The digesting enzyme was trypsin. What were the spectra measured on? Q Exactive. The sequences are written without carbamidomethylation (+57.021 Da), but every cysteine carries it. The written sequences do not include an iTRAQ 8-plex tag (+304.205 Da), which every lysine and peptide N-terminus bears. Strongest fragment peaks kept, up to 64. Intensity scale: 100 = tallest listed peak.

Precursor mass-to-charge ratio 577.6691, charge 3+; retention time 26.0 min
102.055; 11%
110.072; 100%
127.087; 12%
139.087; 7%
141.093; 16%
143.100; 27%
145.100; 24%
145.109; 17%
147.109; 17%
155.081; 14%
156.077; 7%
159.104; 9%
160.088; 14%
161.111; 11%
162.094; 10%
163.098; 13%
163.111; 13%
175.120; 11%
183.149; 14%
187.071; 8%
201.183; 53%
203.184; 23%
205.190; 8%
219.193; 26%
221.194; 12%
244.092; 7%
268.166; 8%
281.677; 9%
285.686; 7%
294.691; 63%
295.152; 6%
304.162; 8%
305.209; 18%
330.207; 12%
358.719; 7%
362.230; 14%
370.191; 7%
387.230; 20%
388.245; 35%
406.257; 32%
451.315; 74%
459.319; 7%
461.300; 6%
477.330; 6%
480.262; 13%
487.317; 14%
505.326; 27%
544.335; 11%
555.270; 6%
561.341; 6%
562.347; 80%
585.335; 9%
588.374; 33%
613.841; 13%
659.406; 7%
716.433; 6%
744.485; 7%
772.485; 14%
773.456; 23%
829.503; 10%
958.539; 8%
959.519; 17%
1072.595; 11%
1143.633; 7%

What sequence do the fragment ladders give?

Taking the precursor at m/z 577.6691 with its charge of 3+, we get a neutral mass of 1729.985 Da.

y fragments, read from the C-terminus, starting with one water and one proton (19.018):
y1 451.315: +432.297 = K(+304.21)
y2 588.374: +137.059 = H
y? 716.433: +128.059 = maybe Q, or A + G; order not shown
y? 773.456: +57.023 = G
y? 959.519: +186.063 = maybe W, or A + D, or E + G; order not shown
Subtract the last y ion from the whole peptide (MH+): 771.47 = a gap of unknown composition

Take a proton (1.007) as the start and read the b series from the N-terminus:
b1 406.257: +405.250 = T with the terminal +304.21
b2 505.326: +99.069 = V
b3 562.347: +57.021 = G
b4 659.406: +97.059 = P
b5 772.485: +113.079 = L/I
b6 829.503: +57.018 = G
b7 958.539: +129.036 = E
b? 1072.595: +114.056 = a gap consistent with N, or G + G
b? 1143.633: +71.038 = A
What remains between the final b ion and the whole peptide (MH+, less water)? 569.35 = maybe H + K(+304.21); order not shown

Joining the ladders at b 1072.595 and y 716.433: 57.03 = G

With a calculated mass of 1729.994 Da, TVGPLGEGGAHK is the matched peptide. The masses do not tell L from I, so that choice is not read from the ladders.

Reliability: 0.99
Peak identities:
E immonium: 102.055
H immonium: 110.072
GP-CO internal: 127.087
GP internal: 155.081
GE internal: 187.071
GEG internal: 244.092
GPL internal: 268.166
y2(2+): 294.691
cleaved tag: 305.209
y3(2+): 330.207
y4(2+): 358.719
y5(2+): 387.230
b1: 406.257
y1: 451.315
a2: 477.330
y7(2+): 480.262
b2-H2O: 487.317
b2: 505.326
b3-H2O: 544.335
b3: 562.347
y9(2+): 585.335
y2: 588.374
y10(2+): 613.841
b4: 659.406
y4: 716.433
a5: 744.485
b5: 772.485
y5: 773.456
b6: 829.503
b7: 958.539
y7: 959.519
b9: 1072.595
b10: 1143.633